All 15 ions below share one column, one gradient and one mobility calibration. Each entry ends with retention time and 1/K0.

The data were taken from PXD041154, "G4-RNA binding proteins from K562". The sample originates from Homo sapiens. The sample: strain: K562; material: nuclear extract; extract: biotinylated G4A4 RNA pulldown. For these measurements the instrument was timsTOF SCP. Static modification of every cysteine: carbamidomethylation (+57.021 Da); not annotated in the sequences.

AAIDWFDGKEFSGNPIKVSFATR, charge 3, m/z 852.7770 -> 1/K0 1.054, RT 36.3 min
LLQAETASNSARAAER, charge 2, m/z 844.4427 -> 1/K0 1.096, RT 13.7 min
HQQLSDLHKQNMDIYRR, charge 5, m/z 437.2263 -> 1/K0 0.735, RT 14.5 min
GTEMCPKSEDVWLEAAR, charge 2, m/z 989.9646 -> 1/K0 1.130, RT 25.8 min
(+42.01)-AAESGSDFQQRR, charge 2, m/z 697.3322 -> 1/K0 0.966, RT 13.9 min
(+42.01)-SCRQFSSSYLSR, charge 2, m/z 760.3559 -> 1/K0 1.015, RT 21.7 min
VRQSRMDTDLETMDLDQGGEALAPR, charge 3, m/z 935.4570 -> 1/K0 0.971, RT 25.9 min
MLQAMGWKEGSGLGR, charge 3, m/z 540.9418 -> 1/K0 0.824, RT 24.1 min
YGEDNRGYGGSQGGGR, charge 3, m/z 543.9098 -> 1/K0 0.764, RT 9.3 min
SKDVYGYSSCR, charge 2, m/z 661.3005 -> 1/K0 0.940, RT 12.3 min
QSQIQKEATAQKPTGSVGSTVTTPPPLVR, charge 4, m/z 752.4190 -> 1/K0 1.012, RT 19.3 min
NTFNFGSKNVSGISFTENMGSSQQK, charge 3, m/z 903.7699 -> 1/K0 1.037, RT 28.9 min
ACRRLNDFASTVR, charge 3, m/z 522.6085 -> 1/K0 0.814, RT 15.7 min
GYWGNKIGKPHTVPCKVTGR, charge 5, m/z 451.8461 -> 1/K0 0.783, RT 14.5 min
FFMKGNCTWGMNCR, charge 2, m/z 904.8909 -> 1/K0 1.096, RT 24.9 min